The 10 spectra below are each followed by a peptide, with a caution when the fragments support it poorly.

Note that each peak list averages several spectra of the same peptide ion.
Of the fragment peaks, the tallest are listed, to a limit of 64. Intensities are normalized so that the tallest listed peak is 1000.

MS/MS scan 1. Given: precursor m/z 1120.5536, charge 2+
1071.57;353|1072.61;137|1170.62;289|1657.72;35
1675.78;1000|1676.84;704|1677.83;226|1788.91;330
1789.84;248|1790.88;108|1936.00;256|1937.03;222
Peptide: (itraq8)-FLPYMDFVFGNETEAR
Assignment confidence: possible, 60%
Labelled peaks:
* 1071.57 = b6
* 1072.61 = b6 isotope
* 1657.72 = y14-H2O
* 1675.78 = y14
* 1676.84 = y14 isotope
* 1788.91 = y15
* 1789.84 = y15 isotope

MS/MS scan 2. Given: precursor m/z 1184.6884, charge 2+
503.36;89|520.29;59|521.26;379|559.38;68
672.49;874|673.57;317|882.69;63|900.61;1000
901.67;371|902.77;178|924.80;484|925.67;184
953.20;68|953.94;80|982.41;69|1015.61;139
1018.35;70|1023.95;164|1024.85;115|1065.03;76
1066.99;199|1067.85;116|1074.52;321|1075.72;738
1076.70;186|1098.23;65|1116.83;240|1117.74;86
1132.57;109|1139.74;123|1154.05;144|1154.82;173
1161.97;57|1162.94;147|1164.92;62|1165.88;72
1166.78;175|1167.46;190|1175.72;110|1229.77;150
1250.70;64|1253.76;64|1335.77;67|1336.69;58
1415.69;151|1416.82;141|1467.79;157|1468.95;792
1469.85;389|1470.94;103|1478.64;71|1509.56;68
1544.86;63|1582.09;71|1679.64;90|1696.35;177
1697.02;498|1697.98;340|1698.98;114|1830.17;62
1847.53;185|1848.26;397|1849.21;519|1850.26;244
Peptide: (itraq8)-TDK(itraq8)WITDLDLLTGLR
Assignment confidence: confident, 99%
Bond coverage: 9 of 14 | Taxon: Arabidopsis thaliana
Labelled peaks:
* 503.36 = b2-H2O
* 521.26 = b2
* 559.38 = y5
* 672.49 = y6
* 673.57 = y6 isotope
* 882.69 = y8-H2O
* 900.61 = y8
* 901.67 = y8 isotope
* 924.80 = y13²⁺
* 982.41 = y14²⁺
* 1015.61 = y9
* 1116.83 = y10
* 1117.74 = y10 isotope
* 1139.74 = b4
* 1175.72 = precursor-H2O²⁺
* 1229.77 = y11
* 1335.77 = b6-H2O
* 1336.69 = b6-H2O isotope
* 1468.95 = b7
* 1469.85 = b7 isotope
* 1582.09 = b8
* 1697.02 = b9
* 1697.98 = b9 isotope
* 1830.17 = y13-H2O
* 1848.26 = y13
* 1849.21 = y13 isotope

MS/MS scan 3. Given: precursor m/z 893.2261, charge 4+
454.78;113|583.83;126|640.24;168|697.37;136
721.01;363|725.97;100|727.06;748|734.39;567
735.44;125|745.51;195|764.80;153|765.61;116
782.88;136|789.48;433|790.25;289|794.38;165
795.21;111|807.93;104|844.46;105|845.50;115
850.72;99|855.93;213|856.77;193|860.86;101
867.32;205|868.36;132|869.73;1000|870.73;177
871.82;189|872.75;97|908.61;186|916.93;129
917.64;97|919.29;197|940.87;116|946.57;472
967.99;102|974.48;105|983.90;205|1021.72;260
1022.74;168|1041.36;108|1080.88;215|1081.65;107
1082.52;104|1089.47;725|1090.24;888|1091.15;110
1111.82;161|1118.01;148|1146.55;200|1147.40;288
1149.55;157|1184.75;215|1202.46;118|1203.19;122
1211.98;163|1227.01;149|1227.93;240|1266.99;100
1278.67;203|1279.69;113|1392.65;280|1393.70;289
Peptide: (itraq8)-QALQYIQENPDEVC(cam)PAGWK(itraq8)PGEK(itraq8)
Assignment confidence: confident, 99%
Bond coverage: 11 of 22 | Taxon: Arabidopsis thaliana
Labelled peaks:
* 727.06 = y14³⁺
* 734.39 = y4
* 735.44 = y4 isotope
* 745.51 = b4
* 789.48 = y9²⁺
* 807.93 = y16³⁺
* 867.32 = b12²⁺
* 869.73 = y10²⁺
* 916.93 = b13²⁺
* 919.29 = y11²⁺
* 983.90 = y12²⁺
* 1021.72 = b6
* 1022.74 = b6 isotope
* 1041.36 = y13²⁺
* 1089.47 = y14²⁺
* 1146.55 = y15²⁺
* 1149.55 = b7
* 1278.67 = b8
* 1279.69 = b8 isotope
* 1392.65 = b9
* 1393.70 = b9 isotope

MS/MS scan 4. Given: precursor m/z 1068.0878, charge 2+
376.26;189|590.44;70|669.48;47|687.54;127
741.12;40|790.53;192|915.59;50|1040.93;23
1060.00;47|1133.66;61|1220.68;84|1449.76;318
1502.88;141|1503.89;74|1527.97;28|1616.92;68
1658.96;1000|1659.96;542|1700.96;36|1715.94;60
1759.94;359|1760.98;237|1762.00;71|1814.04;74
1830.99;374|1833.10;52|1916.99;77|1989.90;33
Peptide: (itraq8)-ATPLPMSTLESLASSAVR
Assignment confidence: probable, 90%
Bond coverage: 8 of 17
Labelled peaks:
* 376.26 = b1
* 590.44 = y6
* 669.48 = b4-H2O
* 687.54 = b4
* 790.53 = y8
* 915.59 = b6
* 1133.66 = y11
* 1220.68 = y12
* 1527.97 = b12-H2O
* 1616.92 = b13
* 1658.96 = y16
* 1659.96 = y16 isotope
* 1759.94 = y17
* 1760.98 = y17 isotope

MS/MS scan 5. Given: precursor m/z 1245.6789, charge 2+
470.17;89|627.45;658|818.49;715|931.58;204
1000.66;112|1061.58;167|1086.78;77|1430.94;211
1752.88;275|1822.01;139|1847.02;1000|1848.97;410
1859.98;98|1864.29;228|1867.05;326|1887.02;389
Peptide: (itraq8)-LADVDLSGNQLYGTIPPSLGR
Assignment confidence: possible, 60%
Labelled peaks:
* 818.49 = b5
* 931.58 = b6
* 1000.66 = b7-H2O
* 1430.94 = b11
* 1847.02 = b15-H2O
* 1887.02 = y18

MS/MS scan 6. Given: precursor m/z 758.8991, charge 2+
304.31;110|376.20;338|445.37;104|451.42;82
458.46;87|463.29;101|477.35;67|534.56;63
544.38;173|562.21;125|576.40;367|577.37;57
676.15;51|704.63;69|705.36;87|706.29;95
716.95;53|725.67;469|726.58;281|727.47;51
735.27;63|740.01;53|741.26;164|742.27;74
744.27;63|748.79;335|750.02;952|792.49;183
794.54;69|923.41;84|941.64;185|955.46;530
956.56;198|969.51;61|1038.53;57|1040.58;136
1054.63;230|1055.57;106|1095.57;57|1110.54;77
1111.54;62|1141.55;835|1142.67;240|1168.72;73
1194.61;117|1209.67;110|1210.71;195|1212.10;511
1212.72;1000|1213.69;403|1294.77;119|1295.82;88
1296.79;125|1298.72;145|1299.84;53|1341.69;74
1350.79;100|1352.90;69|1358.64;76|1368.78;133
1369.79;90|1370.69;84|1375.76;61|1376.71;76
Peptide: (itraq8)-ASVYSEVQSSR
Assignment confidence: confident, 99%
Bond coverage: 8 of 10 | Taxon: Arabidopsis thaliana
Labelled peaks:
* 376.20 = b1
* 445.37 = b2-H2O
* 463.29 = b2
* 477.35 = y4
* 534.56 = a3
* 544.38 = b3-H2O
* 562.21 = b3
* 576.40 = y5
* 577.37 = y5 isotope
* 705.36 = y6
* 725.67 = b4
* 726.58 = b4 isotope
* 750.02 = precursor-H2O²⁺
* 792.49 = y7
* 794.54 = b5-H2O
* 923.41 = b6-H2O
* 941.64 = b6
* 955.46 = y8
* 956.56 = y8 isotope
* 1040.58 = b7
* 1054.63 = y9
* 1055.57 = y9 isotope
* 1141.55 = y10
* 1142.67 = y10 isotope
* 1168.72 = b8

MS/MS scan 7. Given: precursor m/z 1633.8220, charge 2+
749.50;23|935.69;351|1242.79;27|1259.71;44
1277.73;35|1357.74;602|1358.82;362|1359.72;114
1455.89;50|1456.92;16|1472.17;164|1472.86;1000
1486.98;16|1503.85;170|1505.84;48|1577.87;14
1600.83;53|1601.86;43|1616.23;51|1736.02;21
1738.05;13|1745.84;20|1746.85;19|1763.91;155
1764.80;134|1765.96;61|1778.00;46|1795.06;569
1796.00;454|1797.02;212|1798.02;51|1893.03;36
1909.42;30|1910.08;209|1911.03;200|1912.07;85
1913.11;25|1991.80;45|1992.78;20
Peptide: (itraq8)-GGRPEFFFDDGAYPEQVDWIGQK(itraq8)
Assignment confidence: probable, 90%
Bond coverage: 9 of 22 | Taxon: Arabidopsis thaliana
Labelled peaks:
* 749.50 = y4
* 935.69 = y5
* 1242.79 = b8
* 1277.73 = y8
* 1357.74 = b9
* 1358.82 = b9 isotope
* 1455.89 = b10-NH3
* 1456.92 = b10-NH3 isotope
* 1472.86 = b10
* 1503.85 = y10
* 1600.83 = b12
* 1601.86 = b12 isotope
* 1736.02 = a13
* 1738.05 = y12
* 1745.84 = b13-H2O
* 1763.91 = b13
* 1764.80 = b13 isotope
* 1778.00 = y13-NH3
* 1795.06 = y13
* 1796.00 = y13 isotope
* 1893.03 = y14-NH3
* 1910.08 = y14
* 1911.03 = y14 isotope

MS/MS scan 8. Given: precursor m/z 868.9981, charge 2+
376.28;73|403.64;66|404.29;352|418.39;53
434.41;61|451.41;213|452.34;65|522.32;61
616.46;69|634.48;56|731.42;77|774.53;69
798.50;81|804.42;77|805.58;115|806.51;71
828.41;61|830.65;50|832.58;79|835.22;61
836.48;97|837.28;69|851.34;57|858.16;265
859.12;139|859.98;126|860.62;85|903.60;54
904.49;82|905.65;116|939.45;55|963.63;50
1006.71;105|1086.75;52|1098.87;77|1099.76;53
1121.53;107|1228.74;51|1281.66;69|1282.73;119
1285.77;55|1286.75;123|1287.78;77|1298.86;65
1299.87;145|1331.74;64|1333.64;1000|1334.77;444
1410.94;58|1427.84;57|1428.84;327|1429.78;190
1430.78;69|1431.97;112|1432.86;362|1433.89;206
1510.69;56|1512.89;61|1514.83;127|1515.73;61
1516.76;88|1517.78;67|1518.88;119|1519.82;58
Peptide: (itraq8)-VPDDLLEEAK(itraq8)
Assignment confidence: confident, 98%
Bond coverage: 6 of 9 | Taxon: Arabidopsis thaliana
Labelled peaks:
* 376.28 = a1
* 404.29 = b1
* 434.41 = y1-NH3
* 451.41 = y1
* 452.34 = y1 isotope
* 522.32 = y2
* 616.46 = b3
* 634.48 = y3-NH3
* 731.42 = b4
* 939.45 = b6-H2O
* 1006.71 = y6
* 1086.75 = b7
* 1121.53 = y7
* 1286.75 = b9
* 1287.78 = b9 isotope
* 1333.64 = y9
* 1334.77 = y9 isotope

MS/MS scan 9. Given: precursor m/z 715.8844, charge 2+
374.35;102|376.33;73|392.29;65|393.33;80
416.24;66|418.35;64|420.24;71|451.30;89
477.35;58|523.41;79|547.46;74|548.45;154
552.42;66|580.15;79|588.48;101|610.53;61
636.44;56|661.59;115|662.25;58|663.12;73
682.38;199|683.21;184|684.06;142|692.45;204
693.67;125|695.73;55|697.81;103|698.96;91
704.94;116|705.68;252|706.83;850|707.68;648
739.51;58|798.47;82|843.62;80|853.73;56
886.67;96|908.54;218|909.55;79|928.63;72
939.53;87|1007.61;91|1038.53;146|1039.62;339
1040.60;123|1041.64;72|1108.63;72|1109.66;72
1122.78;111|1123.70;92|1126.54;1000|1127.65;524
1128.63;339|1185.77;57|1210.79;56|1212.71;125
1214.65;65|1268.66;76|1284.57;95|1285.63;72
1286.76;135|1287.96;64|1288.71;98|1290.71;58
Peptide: (itraq8)-SMSETVVFAR
Assignment confidence: confident, 99%
Bond coverage: 7 of 9 | Taxon: Arabidopsis thaliana
Labelled peaks:
* 376.33 = y3-NH3
* 392.29 = b1
* 393.33 = y3
* 523.41 = b2
* 610.53 = b3
* 692.45 = y6
* 706.83 = precursor-H2O²⁺
* 739.51 = b4
* 908.54 = y8
* 909.55 = y8 isotope
* 939.53 = b6
* 1038.53 = b7
* 1039.62 = y9
* 1040.60 = y9 isotope
* 1185.77 = b8

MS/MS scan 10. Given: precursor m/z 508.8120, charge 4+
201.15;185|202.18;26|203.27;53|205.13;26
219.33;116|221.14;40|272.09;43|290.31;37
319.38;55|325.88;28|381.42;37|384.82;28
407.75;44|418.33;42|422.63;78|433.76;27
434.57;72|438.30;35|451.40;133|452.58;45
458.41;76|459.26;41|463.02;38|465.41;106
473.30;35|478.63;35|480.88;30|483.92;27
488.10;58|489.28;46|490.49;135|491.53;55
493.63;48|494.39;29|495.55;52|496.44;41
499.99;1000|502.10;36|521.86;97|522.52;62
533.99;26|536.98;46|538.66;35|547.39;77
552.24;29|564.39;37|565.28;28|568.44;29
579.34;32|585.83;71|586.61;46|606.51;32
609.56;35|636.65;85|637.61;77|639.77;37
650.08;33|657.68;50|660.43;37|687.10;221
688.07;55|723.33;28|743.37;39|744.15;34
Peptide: (itraq8)-EIITTQIDILHK(itraq8)
Assignment confidence: confident, 99%
Bond coverage: 6 of 11 | Taxon: Arabidopsis thaliana
Labelled peaks:
* 451.40 = y1
* 452.58 = y1 isotope
* 465.41 = y5²⁺
* 521.86 = y6²⁺
* 547.39 = b2
* 636.65 = y8²⁺
* 660.43 = b3
* 687.10 = y9²⁺

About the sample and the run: The sample originates from Arabidopsis thaliana. Fragmented using CID. Expect fragment mass errors of up to 0.5 m/z.